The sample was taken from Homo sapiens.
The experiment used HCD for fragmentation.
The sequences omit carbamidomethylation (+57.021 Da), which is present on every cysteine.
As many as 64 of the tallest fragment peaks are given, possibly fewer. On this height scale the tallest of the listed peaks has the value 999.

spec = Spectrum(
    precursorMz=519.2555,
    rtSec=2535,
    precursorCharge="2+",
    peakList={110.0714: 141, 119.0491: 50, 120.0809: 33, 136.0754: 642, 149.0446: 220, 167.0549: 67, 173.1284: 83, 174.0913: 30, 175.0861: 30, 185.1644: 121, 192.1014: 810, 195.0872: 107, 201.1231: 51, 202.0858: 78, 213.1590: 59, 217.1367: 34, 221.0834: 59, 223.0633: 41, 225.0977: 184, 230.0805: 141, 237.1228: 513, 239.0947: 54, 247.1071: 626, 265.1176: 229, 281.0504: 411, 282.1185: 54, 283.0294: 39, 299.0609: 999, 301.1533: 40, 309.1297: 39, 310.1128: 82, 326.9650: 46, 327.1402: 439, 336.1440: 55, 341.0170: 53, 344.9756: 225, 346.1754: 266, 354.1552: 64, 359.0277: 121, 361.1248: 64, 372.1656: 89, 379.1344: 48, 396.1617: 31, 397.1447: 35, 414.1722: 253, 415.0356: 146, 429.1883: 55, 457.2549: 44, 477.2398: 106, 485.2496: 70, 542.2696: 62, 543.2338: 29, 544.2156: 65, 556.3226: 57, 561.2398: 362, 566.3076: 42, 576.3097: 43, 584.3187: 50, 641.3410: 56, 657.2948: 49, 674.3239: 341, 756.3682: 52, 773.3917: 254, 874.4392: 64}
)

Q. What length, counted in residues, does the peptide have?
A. Length: 9 residues.

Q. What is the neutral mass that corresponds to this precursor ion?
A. 1036.496 Da, found by subtracting 1.00728 from the m/z and multiplying the difference by 2.

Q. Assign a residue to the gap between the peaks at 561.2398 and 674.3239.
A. It works out to 113.0841, which fits leucine or isoleucine (L/I) (residue mass 113.0841).

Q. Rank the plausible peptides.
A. YTVLFSHGN
Chance of being right: 99%
Competing matches: none in contention

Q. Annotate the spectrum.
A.
mz,ion
110.0714,imm(H)
120.0809,imm(F)
136.0754,imm(Y)
173.1284,int(TV-CO)
185.1644,int(VL-CO)
195.0872,int(HG)
201.1231,int(TV)
213.1590,int(VL)
225.0977,int(SH)
237.1228,a2+
247.1071,b2-H2O+
265.1176,b2+
282.1185,int(SHG)
309.1297,y3-H2O+
310.1128,y3-NH3+
327.1402,y3+
346.1754,b3-H2O+
354.1552,int(FSH-H2O)
372.1656,int(FSH)
396.1617,y4-H2O+
397.1447,y4-NH3+
414.1722,y4+
429.1883,int(FSHG)
485.2496,int(LFSH)
543.2338,y5-H2O+
544.2156,y5-NH3+
561.2398,y5+
657.2948,y6-NH3+
674.3239,y6+
756.3682,y7-NH3+
773.3917,y7+
874.4392,y8+

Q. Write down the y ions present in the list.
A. y3, y4, y5, y6, y7 and y8.

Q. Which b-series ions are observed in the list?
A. b2.